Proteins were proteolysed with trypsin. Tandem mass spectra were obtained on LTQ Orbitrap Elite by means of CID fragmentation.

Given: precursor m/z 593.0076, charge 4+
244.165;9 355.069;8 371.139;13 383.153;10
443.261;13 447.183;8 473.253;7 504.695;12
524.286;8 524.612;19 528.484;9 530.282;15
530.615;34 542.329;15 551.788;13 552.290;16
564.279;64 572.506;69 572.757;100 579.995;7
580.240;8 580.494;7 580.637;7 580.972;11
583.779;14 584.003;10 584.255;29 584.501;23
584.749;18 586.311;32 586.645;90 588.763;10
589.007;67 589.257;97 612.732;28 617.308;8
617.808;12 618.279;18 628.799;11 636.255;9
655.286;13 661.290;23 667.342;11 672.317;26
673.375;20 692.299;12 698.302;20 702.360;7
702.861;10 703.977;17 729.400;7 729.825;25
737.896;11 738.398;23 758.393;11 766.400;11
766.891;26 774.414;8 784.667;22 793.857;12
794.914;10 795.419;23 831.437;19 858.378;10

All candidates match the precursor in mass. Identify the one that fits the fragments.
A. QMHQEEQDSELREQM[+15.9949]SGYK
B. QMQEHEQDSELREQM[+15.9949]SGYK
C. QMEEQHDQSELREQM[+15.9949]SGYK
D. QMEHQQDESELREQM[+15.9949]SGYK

Candidate B: QMQEHEQDSELREQM[+15.9949]SGYK.

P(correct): 99%
Ion assignments: b3-17 371.14, b6-18(2+) 383.15, b7-18(2+) 447.18, b8-18(2+) 504.70, y9(2+) 564.28, precursor-17(4+) 588.76, b10-18(2+) 612.73, y15(3+) 618.28, y10(2+) 628.80, b5-18 636.26, y16(3+) 661.29, y11(2+) 672.32, y17(3+) 703.98, y12(2+) 729.83, y13(2+) 793.86, y7 858.38